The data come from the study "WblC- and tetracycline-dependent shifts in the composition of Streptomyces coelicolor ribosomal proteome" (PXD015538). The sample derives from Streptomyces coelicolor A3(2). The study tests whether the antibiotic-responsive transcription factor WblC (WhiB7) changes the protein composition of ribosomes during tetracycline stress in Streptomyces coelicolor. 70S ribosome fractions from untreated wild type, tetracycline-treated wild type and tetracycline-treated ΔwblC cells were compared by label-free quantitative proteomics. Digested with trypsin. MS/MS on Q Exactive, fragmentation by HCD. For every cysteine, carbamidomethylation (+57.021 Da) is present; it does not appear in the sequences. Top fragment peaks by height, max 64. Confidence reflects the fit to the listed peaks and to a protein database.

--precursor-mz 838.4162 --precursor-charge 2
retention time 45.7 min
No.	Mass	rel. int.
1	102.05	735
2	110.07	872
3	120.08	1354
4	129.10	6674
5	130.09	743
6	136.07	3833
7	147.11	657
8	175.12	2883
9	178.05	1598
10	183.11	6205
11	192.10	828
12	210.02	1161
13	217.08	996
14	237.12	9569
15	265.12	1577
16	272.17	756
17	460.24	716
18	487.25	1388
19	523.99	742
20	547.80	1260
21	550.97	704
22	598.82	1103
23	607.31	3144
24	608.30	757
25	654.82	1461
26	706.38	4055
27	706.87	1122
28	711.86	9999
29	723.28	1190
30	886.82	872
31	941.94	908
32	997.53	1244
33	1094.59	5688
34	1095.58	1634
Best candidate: TYTDTPYKVFTSPR
P(correct): 0.99
Runners-up: -
Molecular formula: C77H114N18O24; Error: -4.5 ppm; Backbone bonds with an ion: 8 of 13; From protein: FAD-dependent oxidoreductase (SCO5857, O50531); Position in protein: 296-309; Measured neutral mass: 1674.818 Da
Explained peaks:
mz,ion
120.08,imm(F)
136.07,imm(Y)
175.12,y1
217.08,internal TD
237.12,a2
265.12,b2
272.17,y2
460.24,y4
547.80,y9++
607.31,y5
706.38,y6
997.53,y8
1094.59,y9